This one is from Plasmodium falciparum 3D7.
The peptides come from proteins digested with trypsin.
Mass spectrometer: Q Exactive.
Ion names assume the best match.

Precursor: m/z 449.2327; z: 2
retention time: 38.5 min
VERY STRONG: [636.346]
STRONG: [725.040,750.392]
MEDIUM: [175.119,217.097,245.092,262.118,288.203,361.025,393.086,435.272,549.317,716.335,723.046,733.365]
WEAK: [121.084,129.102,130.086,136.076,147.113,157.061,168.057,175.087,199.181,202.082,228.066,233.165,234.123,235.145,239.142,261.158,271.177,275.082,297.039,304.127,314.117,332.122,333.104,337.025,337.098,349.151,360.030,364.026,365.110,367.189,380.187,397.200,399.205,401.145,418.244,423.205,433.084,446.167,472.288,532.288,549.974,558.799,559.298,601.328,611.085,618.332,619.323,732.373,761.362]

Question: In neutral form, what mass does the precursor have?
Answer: Computed: 896.451 Da. Method: (m/z − 1.00728) × 2.

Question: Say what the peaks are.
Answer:
y5 636.346
y6 750.392
y6-NH3 733.365
y1 175.119
y4 549.317
y3 435.272
b2 262.118
b2-NH3 245.092
y2 288.203
int. NS 202.082
b3 349.151
y4-NH3 532.288
a2 234.123
y2-NH3 271.177
b4-NH3 446.167
y3-NH3 418.244
y6-H2O 732.373
y6-NH3 2+ 367.189
int. FI-CO 233.165
y5-H2O 618.332
b3-NH3 332.122
y5-NH3 619.323
int. FI 261.158

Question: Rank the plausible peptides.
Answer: FNSNFIR - 0.99

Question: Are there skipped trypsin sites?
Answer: None present.